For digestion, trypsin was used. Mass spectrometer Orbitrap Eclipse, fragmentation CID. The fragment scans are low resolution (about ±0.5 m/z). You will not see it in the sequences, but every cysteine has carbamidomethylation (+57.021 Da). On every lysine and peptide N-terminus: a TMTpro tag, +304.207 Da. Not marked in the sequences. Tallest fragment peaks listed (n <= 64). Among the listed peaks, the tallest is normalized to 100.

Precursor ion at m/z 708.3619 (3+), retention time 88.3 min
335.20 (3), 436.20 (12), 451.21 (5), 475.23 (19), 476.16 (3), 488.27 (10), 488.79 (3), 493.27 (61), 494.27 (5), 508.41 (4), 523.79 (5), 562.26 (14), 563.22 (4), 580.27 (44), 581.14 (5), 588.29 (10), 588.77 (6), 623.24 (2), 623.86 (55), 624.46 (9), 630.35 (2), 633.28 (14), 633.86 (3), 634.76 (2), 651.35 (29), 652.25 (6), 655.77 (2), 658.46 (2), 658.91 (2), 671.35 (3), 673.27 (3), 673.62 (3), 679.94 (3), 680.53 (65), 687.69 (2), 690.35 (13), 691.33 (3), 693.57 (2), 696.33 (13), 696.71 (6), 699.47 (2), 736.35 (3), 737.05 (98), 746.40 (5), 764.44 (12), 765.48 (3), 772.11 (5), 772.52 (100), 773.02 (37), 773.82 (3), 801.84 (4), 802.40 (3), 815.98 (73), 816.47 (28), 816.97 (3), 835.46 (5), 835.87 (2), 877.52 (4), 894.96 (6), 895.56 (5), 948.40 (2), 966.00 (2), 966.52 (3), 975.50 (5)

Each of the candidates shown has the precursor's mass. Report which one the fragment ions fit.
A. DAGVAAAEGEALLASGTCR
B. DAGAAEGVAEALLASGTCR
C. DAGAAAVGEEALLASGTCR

The answer is B, DAGAAEGVAEALLASGTCR. Number of matched b and y ions: 10 for A, 13 for B and 11 for C.

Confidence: 99%
Fragment annotation: 335.20 y2 | 436.20 y3 | 475.23 y4-H2O or y9 2+ | 488.27 b8 2+ | 493.27 y4 | 494.27 y4 13C | 523.79 b9 2+ | 562.26 y5-H2O | 580.27 y5 | 581.14 y5 13C | 588.29 b10 2+ | 623.86 b11 2+ | 624.46 y12 2+ | 633.28 y6-H2O | 651.35 y6 | 652.25 y6 13C | 680.53 b12 2+ | 690.35 b5 | 691.33 b5 13C | 737.05 b13 2+ | 746.40 y7-H2O | 764.44 y7 | 765.48 y7 13C | 772.52 b14 2+ | 815.98 b15 2+ | 877.52 y8 | 975.50 b8